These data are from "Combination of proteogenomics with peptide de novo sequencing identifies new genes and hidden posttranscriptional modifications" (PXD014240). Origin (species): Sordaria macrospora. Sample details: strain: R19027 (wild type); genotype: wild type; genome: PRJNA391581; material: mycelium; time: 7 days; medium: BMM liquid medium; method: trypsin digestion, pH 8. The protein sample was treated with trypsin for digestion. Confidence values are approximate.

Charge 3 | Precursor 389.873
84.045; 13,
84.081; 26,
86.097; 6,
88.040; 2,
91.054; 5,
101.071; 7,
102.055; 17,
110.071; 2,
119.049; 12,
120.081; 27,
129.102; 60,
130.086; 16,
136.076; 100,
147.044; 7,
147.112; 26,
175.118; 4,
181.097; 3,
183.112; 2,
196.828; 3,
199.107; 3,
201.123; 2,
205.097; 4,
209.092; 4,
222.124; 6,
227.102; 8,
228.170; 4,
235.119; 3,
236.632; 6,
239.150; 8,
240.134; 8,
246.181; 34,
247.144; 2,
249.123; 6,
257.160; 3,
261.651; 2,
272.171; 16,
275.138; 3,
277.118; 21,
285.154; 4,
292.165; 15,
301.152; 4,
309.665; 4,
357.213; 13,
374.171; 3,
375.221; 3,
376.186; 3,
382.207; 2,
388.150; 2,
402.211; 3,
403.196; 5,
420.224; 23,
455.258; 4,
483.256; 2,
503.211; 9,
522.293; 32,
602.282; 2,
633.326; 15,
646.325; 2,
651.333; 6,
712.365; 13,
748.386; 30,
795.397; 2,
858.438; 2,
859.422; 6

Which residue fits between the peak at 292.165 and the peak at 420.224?
That is a gap of 128.059, so it matches glutamine (Q) (residue mass 128.059).

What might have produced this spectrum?
YKQPEFEVK
Estimated confidence: confident

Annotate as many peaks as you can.
mz,ion
136.076,Imm-Y
129.102,y1-H2O
246.181,y2
522.293,y4
748.386,y6
120.081,Imm-F
84.081,Imm-K-NH3
147.112,y1
420.224,b3
277.118,int. EF
102.055,Imm-E
130.086,y1-NH3
292.165,b2
633.326,y5-H2O
84.045,Imm-E-H2O
357.213,y3-H2O
503.211,int. PEFE
227.102,int. PE
101.071,Imm-Q
249.123,int. EF-CO
651.333,y5
859.422,y7-NH3
403.196,b3-NH3
209.092,int. PE-H2O
228.170,y2-H2O
257.160,int. KQ
374.171,int. PEF
402.211,b3-H2O
275.138,b2-NH3
199.107,int. PE-CO
376.186,int. FEV
375.221,y3
602.282,int. PEFEV
483.256,int. KQPE
646.325,b5
261.651,y4^2
858.438,y7-H2O